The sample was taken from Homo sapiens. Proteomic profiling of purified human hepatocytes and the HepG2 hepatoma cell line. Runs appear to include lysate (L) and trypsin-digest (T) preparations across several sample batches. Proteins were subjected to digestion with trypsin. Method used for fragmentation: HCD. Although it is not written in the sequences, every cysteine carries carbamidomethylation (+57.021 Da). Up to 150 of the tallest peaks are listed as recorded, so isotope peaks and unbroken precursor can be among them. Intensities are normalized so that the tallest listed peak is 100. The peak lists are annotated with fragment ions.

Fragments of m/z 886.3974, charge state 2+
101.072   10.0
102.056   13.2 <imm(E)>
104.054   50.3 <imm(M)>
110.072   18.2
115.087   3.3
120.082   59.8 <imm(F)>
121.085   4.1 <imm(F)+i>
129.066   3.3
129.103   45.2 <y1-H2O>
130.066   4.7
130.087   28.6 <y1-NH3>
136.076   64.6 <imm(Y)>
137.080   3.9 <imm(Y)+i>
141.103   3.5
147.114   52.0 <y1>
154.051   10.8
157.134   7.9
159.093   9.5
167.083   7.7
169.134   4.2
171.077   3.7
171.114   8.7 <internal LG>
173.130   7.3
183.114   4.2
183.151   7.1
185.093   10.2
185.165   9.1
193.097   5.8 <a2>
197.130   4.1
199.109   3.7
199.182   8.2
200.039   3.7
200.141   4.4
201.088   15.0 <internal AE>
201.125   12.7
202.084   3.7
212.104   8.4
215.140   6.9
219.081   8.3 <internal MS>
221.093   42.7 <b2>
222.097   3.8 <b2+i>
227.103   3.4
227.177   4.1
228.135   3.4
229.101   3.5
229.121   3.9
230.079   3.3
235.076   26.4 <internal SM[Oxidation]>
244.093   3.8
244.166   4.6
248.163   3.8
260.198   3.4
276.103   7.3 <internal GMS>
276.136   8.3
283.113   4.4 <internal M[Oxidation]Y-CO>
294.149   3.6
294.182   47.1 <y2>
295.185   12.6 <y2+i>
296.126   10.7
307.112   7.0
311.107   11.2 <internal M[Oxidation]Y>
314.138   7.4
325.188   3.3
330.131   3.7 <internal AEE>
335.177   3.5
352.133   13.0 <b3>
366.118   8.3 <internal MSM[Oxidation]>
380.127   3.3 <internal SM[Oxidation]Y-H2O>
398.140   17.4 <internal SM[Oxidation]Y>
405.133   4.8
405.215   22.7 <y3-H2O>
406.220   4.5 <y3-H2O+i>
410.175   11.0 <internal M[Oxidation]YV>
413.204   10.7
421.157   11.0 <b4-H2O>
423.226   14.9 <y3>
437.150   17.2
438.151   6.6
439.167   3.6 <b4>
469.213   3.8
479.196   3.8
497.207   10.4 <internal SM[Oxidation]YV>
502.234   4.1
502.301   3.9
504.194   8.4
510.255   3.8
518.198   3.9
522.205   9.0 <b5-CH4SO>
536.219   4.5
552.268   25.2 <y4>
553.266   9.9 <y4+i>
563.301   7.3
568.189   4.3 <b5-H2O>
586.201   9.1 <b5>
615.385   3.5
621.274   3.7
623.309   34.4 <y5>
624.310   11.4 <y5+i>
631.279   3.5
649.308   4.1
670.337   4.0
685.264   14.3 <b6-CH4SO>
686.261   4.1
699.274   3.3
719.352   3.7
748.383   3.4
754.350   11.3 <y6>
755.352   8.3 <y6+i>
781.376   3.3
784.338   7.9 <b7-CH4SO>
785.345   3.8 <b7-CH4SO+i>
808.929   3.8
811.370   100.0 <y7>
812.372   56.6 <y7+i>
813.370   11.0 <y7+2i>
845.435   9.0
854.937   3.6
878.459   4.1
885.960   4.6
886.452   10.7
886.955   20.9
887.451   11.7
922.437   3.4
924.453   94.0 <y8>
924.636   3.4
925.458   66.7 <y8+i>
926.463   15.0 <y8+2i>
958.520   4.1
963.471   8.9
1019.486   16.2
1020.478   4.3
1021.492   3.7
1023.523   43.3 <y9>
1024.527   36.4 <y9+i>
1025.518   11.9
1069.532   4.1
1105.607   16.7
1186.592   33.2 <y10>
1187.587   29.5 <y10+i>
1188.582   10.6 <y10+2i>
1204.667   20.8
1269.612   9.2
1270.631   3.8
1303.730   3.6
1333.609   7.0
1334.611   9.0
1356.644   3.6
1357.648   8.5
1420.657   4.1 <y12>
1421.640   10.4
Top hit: YGMSM[Oxidation]YVLGMAEEFK [near certain, 99%]
Calculated monoisotopic mass: 1770.7667 Da
Error: +7.6 ppm
Share of listed intensity explained: 68%
Protein: Hydroxysteroid dehydrogenase-like protein 2 (HSDL2, Q6YN16)
Residues: 173-187
Neutral mass: 1770.780 Da